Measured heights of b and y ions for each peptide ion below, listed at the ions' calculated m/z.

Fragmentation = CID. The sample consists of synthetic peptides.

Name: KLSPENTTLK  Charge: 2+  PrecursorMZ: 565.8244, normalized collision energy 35
242.186 = 115 = b2
260.197 = 29 = y2
329.218 = 76 = b3
353.193 = 1 = y6^2+
361.245 = 14 = y3
385.706 = 1 = b7^2+
401.719 = 55 = y7^2+
426.271 = 5 = b4
436.230 = 19 = b8^2+
445.235 = 48 = y8^2+
462.292 = 17 = y4
492.772 = 13 = b9^2+
501.777 = 4 = y9^2+
555.314 = 27 = b5
576.335 = 48 = y5
669.357 = 9 = b6
705.378 = 16 = y6
770.404 = 11 = b7
802.430 = 539 = y7
871.452 = 112 = b8
889.463 = 999 = y8
984.536 = 179 = b9
1002.547 = 611 = y9

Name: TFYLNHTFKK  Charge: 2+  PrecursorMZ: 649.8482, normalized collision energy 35
249.123 = 273 = b2
275.208 = 45 = y2
330.695 = 6 = y5^2+
387.716 = 11 = y6^2+
412.187 = 258 = b3
422.276 = 126 = y3
444.259 = 39 = y7^2+
523.324 = 142 = y4
525.271 = 1 = b4
525.790 = 999 = y8^2+
576.795 = 234 = b9^2+
599.324 = 196 = y9^2+
639.314 = 21 = b5
660.383 = 112 = y5
774.426 = 396 = y6
776.373 = 121 = b6
877.420 = 146 = b7
887.510 = 392 = y7
1024.489 = 174 = b8
1050.573 = 452 = y8
1152.584 = 281 = b9
1197.641 = 2 = y9

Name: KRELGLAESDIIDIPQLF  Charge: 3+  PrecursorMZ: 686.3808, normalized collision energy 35
207.627 = 1 = b3^2+
279.170 = 41 = y2
285.203 = 1 = b2
349.221 = 1 = b6^2+
384.740 = 3 = b7^2+
407.229 = 2 = y3
414.246 = 1 = b3
449.261 = 2 = b8^2+
492.777 = 1 = b9^2+
504.282 = 108 = y4
527.330 = 1 = b4
550.291 = 6 = b10^2+
584.352 = 10 = b5
606.833 = 20 = b11^2+
617.366 = 10 = y5
663.375 = 38 = b12^2+
697.436 = 1 = b6
720.888 = 34 = b13^2+
732.393 = 7 = y6
768.473 = 5 = b7
777.430 = 516 = b14^2+
825.957 = 21 = b15^2+
845.477 = 6 = y7
889.986 = 999 = b16^2+
897.515 = 1 = b8
946.528 = 639 = b17^2+
958.561 = 1 = y8
984.547 = 1 = b9
1073.588 = 1 = y9
1099.574 = 1 = b10
1160.620 = 1 = y10
1212.658 = 1 = b11
1289.662 = 1 = y11
1325.742 = 1 = b12
1360.699 = 1 = y12
1440.769 = 2 = b13
1473.784 = 1 = y13
1553.853 = 1 = b14

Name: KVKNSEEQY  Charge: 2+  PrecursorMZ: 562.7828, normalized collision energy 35
182.081 = 65 = y1
228.171 = 122 = b2
310.140 = 181 = y2
343.695 = 15 = b6^2+
356.266 = 137 = b3
408.217 = 184 = b7^2+
439.182 = 57 = y3
449.201 = 39 = y7^2+
470.309 = 45 = b4
472.246 = 999 = b8^2+
498.735 = 62 = y8^2+
557.341 = 23 = b5
568.225 = 4 = y4
655.257 = 52 = y5
686.383 = 235 = b6
769.300 = 95 = y6
815.426 = 479 = b7
897.395 = 244 = y7
943.484 = 107 = b8
996.463 = 234 = y8

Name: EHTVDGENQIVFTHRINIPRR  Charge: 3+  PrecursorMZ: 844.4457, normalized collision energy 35
267.109 = 33 = b2
271.182 = 1 = y4^2+
320.140 = 1 = b6^2+
328.204 = 1 = y5^2+
331.220 = 2 = y2
368.156 = 13 = b3
384.662 = 7 = b7^2+
384.746 = 7 = y6^2+
428.273 = 10 = y3
462.796 = 10 = y7^2+
467.225 = 6 = b4
531.326 = 11 = y8^2+
541.357 = 6 = y4
562.254 = 3 = b10^2+
581.849 = 71 = y9^2+
582.252 = 71 = b5
639.273 = 11 = b6
655.384 = 47 = y10^2+
655.400 = 47 = y5
685.323 = 13 = b12^2+
704.918 = 45 = y11^2+
735.847 = 9 = b13^2+
761.460 = 18 = y12^2+
768.316 = 18 = b7
768.484 = 18 = y6
804.376 = 16 = b14^2+
825.489 = 31 = y13^2+
882.427 = 106 = b15^2+
882.511 = 106 = y14^2+
924.585 = 1 = y7
938.969 = 17 = b16^2+
947.032 = 35 = y15^2+
975.543 = 999 = y16^2+
995.990 = 12 = b17^2+
1010.417 = 5 = b9
1033.056 = 197 = y17^2+
1052.532 = 11 = b18^2+
1061.644 = 6 = y8
1082.590 = 122 = y18^2+
1133.114 = 232 = y19^2+
1162.692 = 6 = y9
1179.109 = 136 = b20^2+
1222.570 = 8 = b11
1309.760 = 1 = y10
1369.638 = 4 = b12
1408.828 = 1 = y11
1470.686 = 1 = b13
1607.745 = 1 = b14
1893.057 = 1 = y15
1950.078 = 1 = y16
1990.973 = 2 = b17

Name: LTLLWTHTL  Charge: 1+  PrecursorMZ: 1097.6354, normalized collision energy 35
328.223 = 10 = b3
370.208 = 111 = y3
441.307 = 13 = b4
471.256 = 140 = y4
627.386 = 46 = b5
657.336 = 189 = y5
728.434 = 87 = b6
770.420 = 120 = y6
865.493 = 482 = b7
883.504 = 104 = y7
966.541 = 999 = b8
984.551 = 124 = y8

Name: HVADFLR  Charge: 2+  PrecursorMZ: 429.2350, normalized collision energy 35
175.119 = 33 = y1
212.103 = 1 = b4^2+
237.135 = 428 = b2
288.203 = 4 = y2
308.172 = 13 = b3
311.171 = 1 = y5^2+
342.179 = 1 = b6^2+
360.706 = 2 = y6^2+
423.199 = 101 = b4
435.271 = 149 = y3
550.298 = 60 = y4
570.267 = 12 = b5
621.336 = 999 = y5
683.351 = 34 = b6
720.404 = 228 = y6

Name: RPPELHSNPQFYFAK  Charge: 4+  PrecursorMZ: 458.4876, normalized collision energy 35
147.113 = 33 = y1
176.111 = 4 = b3^2+
183.113 = 11 = y3^2+
218.150 = 18 = y2
240.632 = 5 = b4^2+
244.138 = 23 = b6^3+
254.161 = 19 = b2
264.644 = 55 = y4^2+
273.149 = 7 = b7^3+
297.174 = 24 = b5^2+
311.163 = 25 = b8^3+
338.179 = 108 = y5^2+
343.514 = 116 = b9^3+
365.218 = 165 = y3
365.703 = 165 = b6^2+
386.200 = 651 = b10^3+
402.208 = 28 = y6^2+
409.219 = 26 = b7^2+
413.537 = 35 = y10^3+
435.223 = 260 = b11^3+
450.734 = 709 = y7^2+
466.241 = 999 = b8^2+
480.257 = 51 = b4
489.577 = 46 = b12^3+
494.245 = 6 = y12^3+
507.756 = 22 = y8^2+
514.767 = 52 = b9^2+
526.596 = 25 = y13^3+
528.282 = 365 = y4
538.600 = 25 = b13^3+
551.272 = 22 = y9^2+
558.947 = 32 = y14^3+
562.279 = 36 = b14^3+
578.797 = 616 = b10^2+
593.341 = 43 = b5
652.331 = 131 = b11^2+
675.350 = 680 = y5
676.343 = 279 = y11^2+
730.399 = 18 = b6
789.391 = 2 = y13^2+
803.409 = 16 = y6
807.397 = 5 = b13^2+
817.432 = 8 = b7
842.915 = 1 = b14^2+
900.461 = 1 = y7
931.474 = 2 = b8
1028.527 = 1 = b9